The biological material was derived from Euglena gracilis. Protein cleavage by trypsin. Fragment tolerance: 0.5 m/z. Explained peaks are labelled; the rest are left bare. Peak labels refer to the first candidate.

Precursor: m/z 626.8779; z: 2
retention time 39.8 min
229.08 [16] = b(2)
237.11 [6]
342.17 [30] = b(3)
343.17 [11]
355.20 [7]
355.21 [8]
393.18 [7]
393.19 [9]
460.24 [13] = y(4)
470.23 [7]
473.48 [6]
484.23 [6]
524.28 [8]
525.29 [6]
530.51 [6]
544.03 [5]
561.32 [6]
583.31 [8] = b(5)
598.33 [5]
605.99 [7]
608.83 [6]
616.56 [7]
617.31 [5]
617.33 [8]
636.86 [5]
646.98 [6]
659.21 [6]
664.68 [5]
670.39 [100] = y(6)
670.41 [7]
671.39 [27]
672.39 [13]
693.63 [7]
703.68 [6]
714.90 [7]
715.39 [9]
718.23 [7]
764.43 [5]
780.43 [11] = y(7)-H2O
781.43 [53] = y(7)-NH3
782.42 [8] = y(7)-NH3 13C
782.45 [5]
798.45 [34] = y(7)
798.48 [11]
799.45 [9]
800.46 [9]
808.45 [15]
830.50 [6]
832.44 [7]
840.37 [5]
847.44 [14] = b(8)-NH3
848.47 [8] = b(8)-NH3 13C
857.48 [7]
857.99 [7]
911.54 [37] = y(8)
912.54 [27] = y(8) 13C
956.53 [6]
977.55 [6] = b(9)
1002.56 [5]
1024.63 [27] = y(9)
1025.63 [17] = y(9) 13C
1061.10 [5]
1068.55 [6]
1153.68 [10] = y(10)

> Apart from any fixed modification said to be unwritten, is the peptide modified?
No, there is none to report.

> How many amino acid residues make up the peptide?
11 residues long.

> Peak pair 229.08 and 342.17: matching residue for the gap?
The interval measures 113.09 and matches leucine or isoleucine (L/I), residue mass 113.08.

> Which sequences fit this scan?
{"VELIQPIAIEK": 0.99}

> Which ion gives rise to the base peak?
At m/z 670.39 the ion is y(6), which denotes the last 6 residues (PIAIEK), charge 1+.

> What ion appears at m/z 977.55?
m/z 977.55: b(9), the first 9 residues (VELIQPIAI), charge 1+.

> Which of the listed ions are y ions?
y4, y6, y7, y8, y9 and y10.

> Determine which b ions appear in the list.
b2, b3, b5 and b9.